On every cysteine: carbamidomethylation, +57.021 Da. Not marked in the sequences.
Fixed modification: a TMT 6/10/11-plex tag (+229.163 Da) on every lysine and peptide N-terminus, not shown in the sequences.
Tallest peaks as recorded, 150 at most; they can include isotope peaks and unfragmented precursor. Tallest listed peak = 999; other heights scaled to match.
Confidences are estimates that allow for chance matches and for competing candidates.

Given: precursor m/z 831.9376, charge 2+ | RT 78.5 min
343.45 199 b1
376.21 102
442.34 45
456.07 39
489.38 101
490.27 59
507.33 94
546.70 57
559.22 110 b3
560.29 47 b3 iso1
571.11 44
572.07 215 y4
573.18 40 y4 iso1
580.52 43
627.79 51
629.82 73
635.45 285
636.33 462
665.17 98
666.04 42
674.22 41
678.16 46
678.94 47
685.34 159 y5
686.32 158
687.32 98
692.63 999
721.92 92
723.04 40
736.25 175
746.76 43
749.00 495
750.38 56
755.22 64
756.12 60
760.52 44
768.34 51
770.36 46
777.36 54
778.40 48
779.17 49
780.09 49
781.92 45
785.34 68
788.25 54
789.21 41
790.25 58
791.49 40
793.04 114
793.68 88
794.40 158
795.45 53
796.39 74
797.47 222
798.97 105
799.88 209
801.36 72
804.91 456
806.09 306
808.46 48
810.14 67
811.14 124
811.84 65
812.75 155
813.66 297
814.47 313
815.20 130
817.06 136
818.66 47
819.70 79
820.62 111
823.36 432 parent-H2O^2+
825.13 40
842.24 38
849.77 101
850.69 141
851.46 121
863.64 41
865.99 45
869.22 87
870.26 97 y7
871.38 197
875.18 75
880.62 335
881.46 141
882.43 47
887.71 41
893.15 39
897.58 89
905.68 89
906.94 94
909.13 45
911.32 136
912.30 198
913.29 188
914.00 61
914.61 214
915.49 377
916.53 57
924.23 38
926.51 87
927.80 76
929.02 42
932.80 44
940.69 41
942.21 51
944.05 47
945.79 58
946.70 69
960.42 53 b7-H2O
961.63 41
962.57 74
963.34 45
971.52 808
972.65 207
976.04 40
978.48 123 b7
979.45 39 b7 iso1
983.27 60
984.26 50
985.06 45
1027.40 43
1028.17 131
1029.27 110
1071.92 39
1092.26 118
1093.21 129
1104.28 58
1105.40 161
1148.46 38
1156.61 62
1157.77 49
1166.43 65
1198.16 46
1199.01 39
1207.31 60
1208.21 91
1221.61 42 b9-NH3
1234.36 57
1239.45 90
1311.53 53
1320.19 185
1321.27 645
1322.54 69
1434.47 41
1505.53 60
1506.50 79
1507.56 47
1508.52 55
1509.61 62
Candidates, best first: {"ISEYAANIFYSR": 0.90}
PTMs: only the fixed ones
Molecular formula: C74[13C]4H116N17[15N]O22
Calculated monoisotopic mass: 1661.8616 Da
Mass error: -0.6 ppm
Matched intensity: 9%
Bonds covered: 5 of 11
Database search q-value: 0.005
Organism: Mus musculus
Measured neutral mass: 1661.861 Da
Stretches of unproven order: S2-E3, Y4-A5, A6-N7, F9-R12

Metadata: The sample is from Mus musculus. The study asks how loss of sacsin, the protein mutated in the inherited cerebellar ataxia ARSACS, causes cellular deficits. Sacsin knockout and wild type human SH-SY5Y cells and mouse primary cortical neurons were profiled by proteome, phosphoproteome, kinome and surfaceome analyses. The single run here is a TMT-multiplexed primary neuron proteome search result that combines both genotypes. Proteins were cut into peptides with trypsin. Peptide fragmentation: CID. Fragment m/z values are accurate only to about 0.5.